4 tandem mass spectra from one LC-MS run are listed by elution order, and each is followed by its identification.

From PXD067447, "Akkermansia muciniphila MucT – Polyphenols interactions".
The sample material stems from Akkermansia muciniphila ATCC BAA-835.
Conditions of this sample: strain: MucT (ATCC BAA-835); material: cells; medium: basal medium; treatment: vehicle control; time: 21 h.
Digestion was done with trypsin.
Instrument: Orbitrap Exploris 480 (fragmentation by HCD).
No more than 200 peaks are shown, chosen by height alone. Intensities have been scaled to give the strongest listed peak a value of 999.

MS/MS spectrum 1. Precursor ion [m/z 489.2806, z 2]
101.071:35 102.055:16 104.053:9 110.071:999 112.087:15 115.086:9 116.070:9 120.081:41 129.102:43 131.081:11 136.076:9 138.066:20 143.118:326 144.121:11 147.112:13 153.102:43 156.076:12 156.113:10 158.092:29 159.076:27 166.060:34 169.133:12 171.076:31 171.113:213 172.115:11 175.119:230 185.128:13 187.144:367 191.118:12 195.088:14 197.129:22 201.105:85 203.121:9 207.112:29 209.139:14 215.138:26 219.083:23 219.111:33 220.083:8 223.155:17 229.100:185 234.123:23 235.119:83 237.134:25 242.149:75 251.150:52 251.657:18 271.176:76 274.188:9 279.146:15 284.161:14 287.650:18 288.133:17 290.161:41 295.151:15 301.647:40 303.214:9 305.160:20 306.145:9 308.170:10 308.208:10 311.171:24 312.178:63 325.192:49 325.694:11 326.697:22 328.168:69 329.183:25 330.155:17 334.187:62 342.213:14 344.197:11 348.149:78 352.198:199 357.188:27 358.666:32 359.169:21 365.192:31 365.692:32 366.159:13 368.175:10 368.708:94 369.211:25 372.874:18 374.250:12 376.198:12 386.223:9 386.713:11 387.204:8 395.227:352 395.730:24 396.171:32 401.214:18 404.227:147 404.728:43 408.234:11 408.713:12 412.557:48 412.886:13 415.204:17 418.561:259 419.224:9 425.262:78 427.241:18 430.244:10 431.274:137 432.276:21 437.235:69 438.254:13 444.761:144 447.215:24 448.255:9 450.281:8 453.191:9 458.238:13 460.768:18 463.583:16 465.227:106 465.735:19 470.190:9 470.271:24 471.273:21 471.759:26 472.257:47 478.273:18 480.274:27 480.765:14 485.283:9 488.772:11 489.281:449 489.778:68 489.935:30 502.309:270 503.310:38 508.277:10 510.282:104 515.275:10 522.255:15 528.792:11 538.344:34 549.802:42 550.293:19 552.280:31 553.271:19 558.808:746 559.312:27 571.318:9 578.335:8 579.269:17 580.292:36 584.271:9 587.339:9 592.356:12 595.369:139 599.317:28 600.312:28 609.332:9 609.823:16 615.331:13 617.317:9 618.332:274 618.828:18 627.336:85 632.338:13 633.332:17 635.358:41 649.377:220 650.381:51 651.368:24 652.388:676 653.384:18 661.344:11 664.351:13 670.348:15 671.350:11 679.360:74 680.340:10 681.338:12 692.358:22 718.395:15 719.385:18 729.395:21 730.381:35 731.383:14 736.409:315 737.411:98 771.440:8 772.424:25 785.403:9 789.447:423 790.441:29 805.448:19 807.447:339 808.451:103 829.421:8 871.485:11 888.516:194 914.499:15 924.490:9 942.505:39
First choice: GLASFAGAKR
Certainty: near certain
Calculated monoisotopic mass: 976.5454 Da
Precursor mass error: +1.3 ppm
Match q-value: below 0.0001
Source protein: Multifunctional fusion protein (murB, B2UPW2)
Assignments: [(175.12, "y1"), (303.21, "y2"), (374.25, "y3"), (431.27, "y4"), (502.31, "y5"), (251.66, "y5^2"), (649.38, "y6"), (325.19, "y6^2"), (736.41, "y7"), (368.71, "y7^2"), (807.45, "y8"), (404.23, "y8^2"), (460.77, "y9^2"), (171.11, "b2"), (242.15, "b3"), (329.18, "b4"), (158.09, "y1-NH3"), (485.28, "y5-NH3"), (718.40, "y7-H2O"), (719.39, "y7-NH3"), (153.10, "b2-H2O"), (311.17, "b4-H2O"), (458.24, "b5-H2O"), (143.12, "a2"), (480.27, "precursor-H2O^2"), (480.77, "precursor-NH3^2"), (489.28, "precursor^2"), (288.13, "int. ASF-H2O"), (306.15, "int. ASF"), (112.09, "Imm-R-NH3"), (120.08, "Imm-F"), (144.12, "a2 13C"), (172.12, "b2 13C"), (325.69, "y6^2 13C"), (369.21, "y7^2 13C"), (404.73, "y8^2 13C"), (432.28, "y4 13C"), (489.78, "precursor^2 13C"), (503.31, "y5 13C"), (650.38, "y6 13C"), (737.41, "y7 13C"), (808.45, "y8 13C")]
Further peaks fit a co-eluting peptide: TLHPMVHGGLLHR (3+), giving b2 215.14, y2 312.18, b3 352.20, y3 425.26, y4 538.34, b5 580.29, y5 595.37, y6 652.39, b6 679.36, y7 789.45, y8 888.52

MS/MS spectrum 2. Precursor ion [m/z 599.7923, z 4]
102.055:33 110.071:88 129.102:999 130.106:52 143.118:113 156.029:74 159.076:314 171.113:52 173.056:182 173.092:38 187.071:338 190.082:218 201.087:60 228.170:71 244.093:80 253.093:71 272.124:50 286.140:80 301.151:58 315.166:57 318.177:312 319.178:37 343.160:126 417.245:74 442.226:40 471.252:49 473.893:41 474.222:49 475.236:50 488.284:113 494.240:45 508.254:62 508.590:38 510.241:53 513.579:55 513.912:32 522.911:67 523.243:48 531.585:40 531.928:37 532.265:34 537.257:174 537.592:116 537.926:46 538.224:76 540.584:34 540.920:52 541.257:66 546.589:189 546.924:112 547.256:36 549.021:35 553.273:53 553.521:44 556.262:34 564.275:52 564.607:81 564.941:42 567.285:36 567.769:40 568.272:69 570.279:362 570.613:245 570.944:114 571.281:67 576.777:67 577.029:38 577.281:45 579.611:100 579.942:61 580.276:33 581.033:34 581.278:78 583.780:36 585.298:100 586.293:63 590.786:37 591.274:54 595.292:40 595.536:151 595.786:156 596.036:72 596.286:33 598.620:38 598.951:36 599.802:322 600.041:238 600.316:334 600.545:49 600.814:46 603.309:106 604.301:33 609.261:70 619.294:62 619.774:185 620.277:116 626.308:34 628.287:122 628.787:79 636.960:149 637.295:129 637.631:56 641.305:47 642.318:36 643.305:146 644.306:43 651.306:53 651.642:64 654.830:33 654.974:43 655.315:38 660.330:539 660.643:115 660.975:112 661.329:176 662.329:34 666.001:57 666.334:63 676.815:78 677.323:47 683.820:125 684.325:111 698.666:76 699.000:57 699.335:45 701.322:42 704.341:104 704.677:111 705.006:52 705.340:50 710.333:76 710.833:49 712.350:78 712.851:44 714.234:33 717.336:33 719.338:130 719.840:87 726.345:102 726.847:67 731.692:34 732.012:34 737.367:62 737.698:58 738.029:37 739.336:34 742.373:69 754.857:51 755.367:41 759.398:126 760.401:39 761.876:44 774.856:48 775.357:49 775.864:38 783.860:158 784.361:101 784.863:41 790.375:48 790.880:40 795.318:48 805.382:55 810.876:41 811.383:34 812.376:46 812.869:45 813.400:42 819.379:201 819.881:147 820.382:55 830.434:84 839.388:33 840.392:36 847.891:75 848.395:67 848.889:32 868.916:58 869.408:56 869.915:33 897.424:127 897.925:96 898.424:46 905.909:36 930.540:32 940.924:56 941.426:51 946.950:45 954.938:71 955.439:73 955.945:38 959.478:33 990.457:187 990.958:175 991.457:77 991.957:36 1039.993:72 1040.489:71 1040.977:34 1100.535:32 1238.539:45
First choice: DAVDHAADRTADKAEAVGDAVKNG
Certainty: near certain
Calculated monoisotopic mass: 2395.1364 Da
Precursor mass error: +1.5 ppm
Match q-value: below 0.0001
Source protein: Late embryogenesis abundant protein (Amuc_0882, B2UQI0)
Assignments: [(190.08, "y2"), (318.18, "y3"), (417.25, "y4"), (488.28, "y5"), (603.31, "y6"), (660.33, "y7"), (759.40, "y8"), (830.43, "y9"), (959.48, "y10"), (666.00, "y20^3"), (704.34, "y21^3"), (737.37, "y22^3"), (553.27, "y22^4"), (187.07, "b2"), (286.14, "b3"), (538.22, "b5"), (609.26, "b6"), (1238.54, "b12"), (619.77, "b12^2"), (683.82, "b13^2"), (719.34, "b14^2"), (783.86, "b15^2"), (522.91, "b15^3"), (819.38, "b16^2"), (546.59, "b16^3"), (868.92, "b17^2"), (579.61, "b17^3"), (897.42, "b18^2"), (954.94, "b19^2"), (636.96, "b19^3"), (990.46, "b20^2"), (660.64, "b20^3"), (1039.99, "b21^2"), (173.06, "y2-NH3"), (301.15, "y3-NH3"), (471.25, "y5-NH3"), (585.30, "y6-H2O"), (642.32, "y7-H2O"), (643.31, "y7-NH3"), (742.37, "y8-NH3"), (710.33, "b14-H2O^2"), (774.86, "b15-H2O^2"), (159.08, "a2"), (595.29, "precursor-H2O^4"), (595.54, "precursor-NH3^4"), (143.12, "int. AV-CO"), (171.11, "int. AV"), (173.09, "int. TA"), (201.09, "int. AE"), (228.17, "int. VK"), (244.09, "int. GDA"), (253.09, "int. DH"), (272.12, "int. AEA"), (315.17, "int. ADK"), (343.16, "int. AVGD"), (102.06, "Imm-E"), (110.07, "Imm-H"), (319.18, "y3 13C"), (523.24, "b15^3 13C"), (546.92, "b16^3 13C"), (547.26, "b16^3 13C2"), (553.52, "y22^4 13C"), (579.94, "b17^3 13C"), (580.28, "b17^3 13C2"), (595.79, "precursor-NH3^4 13C"), (596.04, "precursor-NH3^4 13C2"), (596.29, "precursor-NH3^4 13C3"), (620.28, "b12^2 13C"), (637.30, "b19^3 13C"), (637.63, "b19^3 13C2"), (644.31, "y7-NH3 13C"), (660.98, "b20^3 13C"), (661.33, "y7 13C"), (662.33, "y7 13C2"), (666.33, "y20^3 13C"), (684.33, "b13^2 13C"), (704.68, "y21^3 13C"), (705.01, "y21^3 13C2"), (705.34, "y21^3 13C3"), (710.83, "b14-H2O^2 13C"), (719.84, "b14^2 13C"), (737.70, "y22^3 13C"), (738.03, "y22^3 13C2"), (760.40, "y8 13C"), (775.36, "b15-H2O^2 13C"), (775.86, "b15-H2O^2 13C2"), (784.36, "b15^2 13C"), (784.86, "b15^2 13C2"), (819.88, "b16^2 13C"), (820.38, "b16^2 13C2"), (897.93, "b18^2 13C"), (898.42, "b18^2 13C2"), (955.44, "b19^2 13C"), (955.95, "b19^2 13C2"), (990.96, "b20^2 13C"), (991.46, "b20^2 13C2"), (991.96, "b20^2 13C3"), (1040.49, "b21^2 13C")]

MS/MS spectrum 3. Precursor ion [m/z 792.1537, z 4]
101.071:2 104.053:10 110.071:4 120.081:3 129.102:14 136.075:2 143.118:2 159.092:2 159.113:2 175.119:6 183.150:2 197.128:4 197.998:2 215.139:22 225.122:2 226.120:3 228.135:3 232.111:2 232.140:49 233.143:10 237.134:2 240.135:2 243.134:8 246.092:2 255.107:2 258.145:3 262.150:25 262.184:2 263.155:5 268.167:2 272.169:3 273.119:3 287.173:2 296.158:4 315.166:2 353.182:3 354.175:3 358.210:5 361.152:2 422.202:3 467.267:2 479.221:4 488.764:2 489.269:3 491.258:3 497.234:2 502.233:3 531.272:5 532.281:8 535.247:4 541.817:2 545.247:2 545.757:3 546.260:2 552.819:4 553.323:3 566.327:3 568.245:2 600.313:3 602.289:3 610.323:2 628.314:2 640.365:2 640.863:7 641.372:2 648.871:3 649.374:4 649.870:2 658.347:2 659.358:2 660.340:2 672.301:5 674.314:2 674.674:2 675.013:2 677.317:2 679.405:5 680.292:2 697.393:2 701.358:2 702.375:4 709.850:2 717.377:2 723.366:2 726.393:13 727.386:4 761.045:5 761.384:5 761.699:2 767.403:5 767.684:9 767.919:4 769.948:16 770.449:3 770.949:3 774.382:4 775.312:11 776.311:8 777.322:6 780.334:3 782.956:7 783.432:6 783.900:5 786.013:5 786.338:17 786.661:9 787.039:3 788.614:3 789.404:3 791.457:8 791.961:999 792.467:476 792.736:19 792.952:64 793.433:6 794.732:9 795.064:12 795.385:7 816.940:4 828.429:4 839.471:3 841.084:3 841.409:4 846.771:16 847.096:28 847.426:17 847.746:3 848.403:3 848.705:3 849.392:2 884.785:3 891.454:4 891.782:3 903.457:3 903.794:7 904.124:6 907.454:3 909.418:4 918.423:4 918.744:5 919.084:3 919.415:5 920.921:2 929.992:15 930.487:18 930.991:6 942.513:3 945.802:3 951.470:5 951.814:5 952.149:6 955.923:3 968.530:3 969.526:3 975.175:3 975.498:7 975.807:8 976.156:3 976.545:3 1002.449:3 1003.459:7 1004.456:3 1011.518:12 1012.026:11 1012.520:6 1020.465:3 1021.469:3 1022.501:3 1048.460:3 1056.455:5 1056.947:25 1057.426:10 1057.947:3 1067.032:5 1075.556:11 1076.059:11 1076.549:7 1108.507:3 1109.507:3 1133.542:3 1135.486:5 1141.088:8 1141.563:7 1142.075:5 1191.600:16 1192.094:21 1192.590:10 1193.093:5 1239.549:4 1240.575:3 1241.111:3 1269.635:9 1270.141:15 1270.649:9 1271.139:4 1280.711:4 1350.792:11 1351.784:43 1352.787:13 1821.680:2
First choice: ELAGSGIGVTMQYPEARWDKHLPKYYR
Certainty: near certain
Calculated monoisotopic mass: 3164.5866 Da
Precursor mass error: -0.3 ppm
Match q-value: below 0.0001
Source protein: NADH-quinone oxidoreductase subunit I (nuoI, B2ULY5)
Assignments: [(175.12, "y1"), (726.39, "y5"), (839.47, "y6"), (976.55, "y7"), (488.76, "y7^2"), (552.82, "y8^2"), (610.32, "y9^2"), (816.94, "y12^2"), (929.99, "y14^2"), (1011.52, "y15^2"), (674.67, "y15^3"), (1075.56, "y16^2"), (717.38, "y16^3"), (1141.09, "y17^2"), (761.05, "y17^3"), (1191.60, "y18^2"), (794.73, "y18^3"), (1241.11, "y19^2"), (1269.64, "y20^2"), (846.77, "y20^3"), (903.46, "y22^3"), (951.47, "y24^3"), (975.18, "y25^3"), (243.13, "b2"), (1067.03, "y16-NH3^2"), (225.12, "b2-H2O"), (296.16, "b3-H2O"), (353.18, "b4-H2O"), (497.23, "b6-H2O"), (1022.50, "b19-H2O^2"), (215.14, "a2"), (228.14, "int. GIG"), (240.14, "int. SGI-H2O"), (258.15, "int. SGI"), (273.12, "int. AGSG"), (315.17, "int. GSGI"), (361.15, "int. TMQ"), (101.07, "Imm-Q"), (104.05, "Imm-M"), (110.07, "Imm-H"), (136.08, "Imm-Y"), (159.09, "Imm-W"), (489.27, "y7^2 13C"), (553.32, "y8^2 13C"), (675.01, "y15^3 13C"), (761.38, "y17^3 13C"), (795.06, "y18^3 13C"), (903.79, "y22^3 13C"), (904.12, "y22^3 13C2"), (930.49, "y14^2 13C"), (930.99, "y14^2 13C2"), (1012.03, "y15^2 13C"), (1012.52, "y15^2 13C2"), (1076.06, "y16^2 13C"), (1192.09, "y18^2 13C"), (1192.59, "y18^2 13C2"), (1193.09, "y18^2 13C3"), (1270.14, "y20^2 13C"), (1270.65, "y20^2 13C2")]

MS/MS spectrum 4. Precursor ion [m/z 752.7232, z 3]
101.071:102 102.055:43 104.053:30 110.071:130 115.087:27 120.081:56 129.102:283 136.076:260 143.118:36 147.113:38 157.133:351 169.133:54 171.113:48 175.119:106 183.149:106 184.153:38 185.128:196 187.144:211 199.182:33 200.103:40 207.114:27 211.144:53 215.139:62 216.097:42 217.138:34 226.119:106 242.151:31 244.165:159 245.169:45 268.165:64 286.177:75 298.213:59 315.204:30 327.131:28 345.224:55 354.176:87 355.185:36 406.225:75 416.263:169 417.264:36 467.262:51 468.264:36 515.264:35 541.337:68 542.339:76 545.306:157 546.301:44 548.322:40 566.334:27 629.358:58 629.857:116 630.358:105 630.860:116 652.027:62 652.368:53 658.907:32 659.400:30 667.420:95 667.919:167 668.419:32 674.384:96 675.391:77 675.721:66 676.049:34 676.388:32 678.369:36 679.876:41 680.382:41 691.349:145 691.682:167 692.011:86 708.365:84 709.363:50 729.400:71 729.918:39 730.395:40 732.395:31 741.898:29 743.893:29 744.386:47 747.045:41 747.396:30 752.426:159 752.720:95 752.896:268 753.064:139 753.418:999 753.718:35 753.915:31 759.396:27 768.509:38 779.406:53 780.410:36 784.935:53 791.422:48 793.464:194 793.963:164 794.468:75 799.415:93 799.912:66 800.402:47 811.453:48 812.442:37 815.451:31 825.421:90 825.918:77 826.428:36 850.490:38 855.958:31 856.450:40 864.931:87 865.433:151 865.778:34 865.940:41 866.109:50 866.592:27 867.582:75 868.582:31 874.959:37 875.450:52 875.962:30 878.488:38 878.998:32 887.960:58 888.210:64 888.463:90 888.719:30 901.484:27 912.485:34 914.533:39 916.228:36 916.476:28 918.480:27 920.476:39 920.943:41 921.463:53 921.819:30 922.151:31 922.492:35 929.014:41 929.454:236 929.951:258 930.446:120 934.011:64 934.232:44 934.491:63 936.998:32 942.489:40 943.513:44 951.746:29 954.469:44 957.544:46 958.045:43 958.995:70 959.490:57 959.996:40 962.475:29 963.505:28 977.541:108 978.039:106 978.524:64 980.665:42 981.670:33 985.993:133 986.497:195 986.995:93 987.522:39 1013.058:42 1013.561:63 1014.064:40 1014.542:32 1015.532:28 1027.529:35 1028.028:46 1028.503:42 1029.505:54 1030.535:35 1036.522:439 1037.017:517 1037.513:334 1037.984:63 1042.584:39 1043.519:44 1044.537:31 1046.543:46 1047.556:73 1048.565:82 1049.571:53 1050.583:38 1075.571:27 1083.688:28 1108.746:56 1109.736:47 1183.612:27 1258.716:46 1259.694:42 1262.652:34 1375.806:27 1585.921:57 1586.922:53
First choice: AITIEMPRLSDSMHEGTVLR
Certainty: near certain
Calculated monoisotopic mass: 2255.1402 Da
Precursor mass error: +3.3 ppm
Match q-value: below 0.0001
Source protein: Biotin/lipoyl attachment domain-containing protein (Amuc_0947, B2UQP4)
Assignments: [(175.12, "y1"), (674.38, "y6"), (811.45, "y7"), (406.23, "y7^2"), (942.49, "y8"), (1029.51, "y9"), (515.26, "y9^2"), (799.42, "y14^2"), (864.93, "y15^2"), (929.45, "y16^2"), (985.99, "y17^2"), (1036.52, "y18^2"), (691.35, "y18^3"), (185.13, "b2"), (286.18, "b3"), (920.94, "y16-NH3^2"), (268.17, "b3-H2O"), (157.13, "a2"), (747.05, "precursor-NH3^3"), (752.72, "precursor^3"), (102.06, "Imm-E"), (104.05, "Imm-M"), (110.07, "Imm-H"), (675.39, "y6 13C"), (676.39, "y6 13C2"), (691.68, "y18^3 13C"), (692.01, "y18^3 13C2"), (799.91, "y14^2 13C"), (865.43, "y15^2 13C"), (865.94, "y15^2 13C2"), (929.95, "y16^2 13C"), (930.45, "y16^2 13C2"), (986.50, "y17^2 13C"), (987.00, "y17^2 13C2"), (1037.02, "y18^2 13C"), (1037.51, "y18^2 13C2")]